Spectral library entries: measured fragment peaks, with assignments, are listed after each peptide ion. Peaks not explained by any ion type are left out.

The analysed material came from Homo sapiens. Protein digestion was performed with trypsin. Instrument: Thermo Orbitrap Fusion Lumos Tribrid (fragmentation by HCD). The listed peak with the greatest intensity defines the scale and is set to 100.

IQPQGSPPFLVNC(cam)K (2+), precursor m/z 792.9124
120.081,7 Imm-F
129.102,4 y1-H2O
198.123,18 int. QP-CO
225.123,17 b2-NH3
226.118,42 int. QP
242.150,18 b2
283.140,15 int. PQG
307.144,15 y2
342.181,17 int. PPF
370.172,24 int. PQGS
404.161,8 y3-NH3
421.188,25 y3
455.265,21 int. PPFL
487.761,19 y8^2
520.256,20 y4
554.334,19 int. PPFLV
633.339,14 y5
668.380,11 int. PPFLVN
672.348,6 y12^2
780.410,11 y6
877.456,23 y7
957.486,7 y8-NH3
974.512,100 y8
1118.566,17 y10
1119.578,18 y10 isotope
1343.664,7 y12
Conf.: confident, 99%

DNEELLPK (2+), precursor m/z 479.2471
84.044,23 Imm-E-H2O
84.081,19 Imm-K-NH3
86.096,100 Imm-L/I
87.055,17 Imm-N
88.039,24 a1
102.055,14 Imm-E
129.102,33 y1-H2O
130.086,10 y1-NH3
147.113,24 y1
213.050,9 b2-NH3
226.154,12 y2-H2O
244.165,84 y2
357.249,11 y3
728.404,14 y6
Conf.: confident, 98%